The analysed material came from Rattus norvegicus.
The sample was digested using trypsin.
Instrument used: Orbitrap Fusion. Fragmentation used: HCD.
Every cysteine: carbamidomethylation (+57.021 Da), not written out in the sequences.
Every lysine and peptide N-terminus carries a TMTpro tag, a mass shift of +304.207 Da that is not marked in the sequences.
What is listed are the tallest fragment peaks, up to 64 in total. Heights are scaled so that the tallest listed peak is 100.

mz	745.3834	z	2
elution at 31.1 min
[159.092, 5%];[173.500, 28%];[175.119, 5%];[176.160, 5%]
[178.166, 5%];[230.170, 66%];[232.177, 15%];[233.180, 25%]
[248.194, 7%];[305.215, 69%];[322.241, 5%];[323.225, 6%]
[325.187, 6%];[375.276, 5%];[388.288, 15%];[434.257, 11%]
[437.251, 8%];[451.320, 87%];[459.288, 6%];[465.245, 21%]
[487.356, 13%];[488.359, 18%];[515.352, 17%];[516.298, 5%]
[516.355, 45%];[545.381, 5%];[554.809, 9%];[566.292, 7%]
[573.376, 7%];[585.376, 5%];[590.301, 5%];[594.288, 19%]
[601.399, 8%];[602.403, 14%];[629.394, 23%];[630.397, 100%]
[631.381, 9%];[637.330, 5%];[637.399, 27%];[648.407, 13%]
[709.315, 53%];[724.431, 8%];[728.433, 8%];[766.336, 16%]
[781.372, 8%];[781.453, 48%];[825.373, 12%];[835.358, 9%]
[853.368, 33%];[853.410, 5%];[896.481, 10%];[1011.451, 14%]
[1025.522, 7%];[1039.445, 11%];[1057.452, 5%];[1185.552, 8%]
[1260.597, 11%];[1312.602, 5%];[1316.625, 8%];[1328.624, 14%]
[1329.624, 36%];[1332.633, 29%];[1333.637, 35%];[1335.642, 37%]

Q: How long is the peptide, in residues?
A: 7 residues.

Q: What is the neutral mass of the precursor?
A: The expression (m/z − 1.00728) × 2 evaluates to 1488.752 Da.

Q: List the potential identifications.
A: CEDGSWK
Posterior probability: 99%

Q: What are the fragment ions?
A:
451.320 y1
305.215 whole tag
709.315 b3
781.453 y4
853.368 b5
637.399 y2
465.245 b1
594.288 b2
766.336 b4
1011.451 a6
825.373 a5
1039.445 b6
896.481 y5
835.358 b5-18
437.251 a1
724.431 y3
566.292 a2
1025.522 y6
159.092 immonium W

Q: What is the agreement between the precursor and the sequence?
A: The m/z should be 745.3837 in theory, so the error is -0.4 ppm.